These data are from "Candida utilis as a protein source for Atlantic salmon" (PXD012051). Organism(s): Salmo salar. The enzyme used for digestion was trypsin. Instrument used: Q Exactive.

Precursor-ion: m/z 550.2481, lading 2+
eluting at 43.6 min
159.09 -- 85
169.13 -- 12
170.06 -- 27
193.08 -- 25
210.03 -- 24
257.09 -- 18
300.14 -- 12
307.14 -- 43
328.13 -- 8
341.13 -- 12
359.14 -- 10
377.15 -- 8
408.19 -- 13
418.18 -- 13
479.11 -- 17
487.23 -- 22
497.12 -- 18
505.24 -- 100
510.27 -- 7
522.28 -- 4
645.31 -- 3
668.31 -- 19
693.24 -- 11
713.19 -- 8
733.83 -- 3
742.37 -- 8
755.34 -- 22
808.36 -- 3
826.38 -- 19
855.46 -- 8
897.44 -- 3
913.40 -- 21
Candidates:
  WSASYPTC(cam)K 0.99
Formula: C49H70N12O15S
Calculated mass: 1098.4804 Da
Precursor mass error: +1.1 ppm
Share of listed intensity explained: 61%
Backbone bonds with an ion: 7 of 8
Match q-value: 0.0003
Protein match: C4b-binding protein alpha chain-like isoform X1 (LOC106612146, A0ABM3FA09)
Measured neutral mass: 1098.482 Da
Peak annotations: 307.14 [y2], 408.19 [y3], 505.24 [y4], 668.31 [y5], 755.34 [y6], 826.38 [y7], 913.40 [y8], 487.23 [y4-H2O], 808.36 [y7-H2O], 341.13 [int(PTC(cam)-H2O)], 359.14 [int(PTC(cam))], 159.09 [Imm-W]